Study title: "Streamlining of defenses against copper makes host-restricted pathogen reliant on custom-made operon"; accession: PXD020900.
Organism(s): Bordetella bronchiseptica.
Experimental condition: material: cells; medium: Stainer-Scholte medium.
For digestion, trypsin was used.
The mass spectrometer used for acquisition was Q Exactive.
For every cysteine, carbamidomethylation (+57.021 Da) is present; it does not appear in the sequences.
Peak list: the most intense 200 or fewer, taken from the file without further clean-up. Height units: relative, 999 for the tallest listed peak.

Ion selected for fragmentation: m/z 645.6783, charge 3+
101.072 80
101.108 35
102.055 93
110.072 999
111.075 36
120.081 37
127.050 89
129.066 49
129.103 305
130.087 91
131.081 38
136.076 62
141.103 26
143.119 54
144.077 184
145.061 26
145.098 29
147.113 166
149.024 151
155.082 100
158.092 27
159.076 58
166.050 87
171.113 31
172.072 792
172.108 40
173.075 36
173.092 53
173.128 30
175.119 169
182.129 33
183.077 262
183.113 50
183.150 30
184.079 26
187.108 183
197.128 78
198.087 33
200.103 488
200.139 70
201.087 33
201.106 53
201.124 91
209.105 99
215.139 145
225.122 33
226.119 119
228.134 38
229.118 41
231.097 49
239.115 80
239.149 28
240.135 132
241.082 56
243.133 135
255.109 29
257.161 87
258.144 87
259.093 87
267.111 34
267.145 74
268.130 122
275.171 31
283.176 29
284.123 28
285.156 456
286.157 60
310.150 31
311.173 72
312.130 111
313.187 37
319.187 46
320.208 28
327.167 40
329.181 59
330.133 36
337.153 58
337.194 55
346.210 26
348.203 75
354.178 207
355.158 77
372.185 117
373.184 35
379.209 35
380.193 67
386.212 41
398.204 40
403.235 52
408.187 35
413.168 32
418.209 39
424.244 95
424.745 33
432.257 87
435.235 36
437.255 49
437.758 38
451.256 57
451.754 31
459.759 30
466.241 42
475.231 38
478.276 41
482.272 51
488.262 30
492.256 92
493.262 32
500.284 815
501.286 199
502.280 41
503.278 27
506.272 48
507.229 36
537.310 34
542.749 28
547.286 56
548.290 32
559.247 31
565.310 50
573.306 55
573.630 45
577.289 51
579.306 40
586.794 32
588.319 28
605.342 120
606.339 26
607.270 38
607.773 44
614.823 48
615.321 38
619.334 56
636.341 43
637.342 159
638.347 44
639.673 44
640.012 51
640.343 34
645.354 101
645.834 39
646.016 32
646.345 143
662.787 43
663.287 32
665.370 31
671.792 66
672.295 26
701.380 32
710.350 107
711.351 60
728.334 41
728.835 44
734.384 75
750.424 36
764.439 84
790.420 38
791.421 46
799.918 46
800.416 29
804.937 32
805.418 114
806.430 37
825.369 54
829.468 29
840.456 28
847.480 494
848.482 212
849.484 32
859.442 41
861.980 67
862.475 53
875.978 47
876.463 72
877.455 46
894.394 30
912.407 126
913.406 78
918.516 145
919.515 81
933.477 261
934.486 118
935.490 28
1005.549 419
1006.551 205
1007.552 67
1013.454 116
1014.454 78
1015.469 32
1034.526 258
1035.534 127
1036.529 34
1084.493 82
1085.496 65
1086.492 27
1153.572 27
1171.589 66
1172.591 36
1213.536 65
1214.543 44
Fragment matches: 110.072 -> immonium H, 200.103 -> internal GAA, 933.477 -> y(9), 1034.526 -> y(10), 175.119 -> y(1), 1035.534 -> y(10) 13C, 605.342 -> y(5), 934.486 -> y(9) 13C, 805.418 -> y(7), 102.055 -> immonium E, 492.256 -> y(4), 764.439 -> b(7), 101.072 -> immonium Q, 734.384 -> y(6), 311.173 -> internal TVQ-H2O, 876.463 -> y(8), 200.139 -> b(2), 1171.589 -> y(11), 136.076 -> immonium Y, 329.181 -> internal TVQ, 451.256 -> b(8)(2+), 337.194 -> b(3), 201.106 -> internal GAA 13C, 577.289 -> y(11)-H2O(2+), 640.012 -> prec-H2O(3+) 13C, 183.113 -> b(2)-NH3, 319.187 -> b(3)-H2O, 799.918 -> y(15)(2+), 639.673 -> prec-H2O(3+), 466.241 -> internal HTVQ, 859.442 -> y(8)-NH3, 418.209 -> y(3)-NH3, 790.420 -> b(16)-H2O(2+), 475.231 -> y(4)-NH3, 1172.591 -> y(11) 13C, 111.075 -> immonium H 13C, 435.235 -> y(3), 101.108 -> a(1), 1036.529 -> y(10) 13C2, 537.310 -> b(5), 640.343 -> prec-H2O(3+) 13C2, 182.129 -> b(2)-H2O, 493.262 -> y(4) 13C, 310.150 -> internal AHT, 451.754 -> b(8)(2+) 13C, 665.370 -> b(6), 800.416 -> y(15)(2+) 13C, 935.490 -> y(9) 13C2, 588.319 -> y(5)-NH3, 158.092 -> y(1)-NH3, 1153.572 -> y(11)-H2O
First choice: KAHTVQVHTGAAELGPYR
Posterior probability: 99%
Modifications: none; Elemental formula: C85H135N27O25; Monoisotopic mass: 1934.0122 Da; Matched intensity: 27%; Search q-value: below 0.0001; From protein: Glutamine--fructose-6-phosphate aminotransferase [isomerizing] (glmS, Q7WE36); Position in protein: 236-253; Protein's organism: Bordetella bronchiseptica; Order not shown by the fragments: K1-A2, T4-V5, P16-Y17
Further peaks fit a co-eluting peptide: NGLSAPLHPGAQK, 2+, precursor 645.35. Ions: 147.113 -> y(1), 172.072 -> b(2), 275.171 -> y(2), 285.156 -> b(3), 346.210 -> y(3), 372.185 -> b(4), 500.284 -> y(5), 637.342 -> y(6), 750.424 -> y(7), 847.480 -> y(8), 918.516 -> y(9), 1005.549 -> y(10)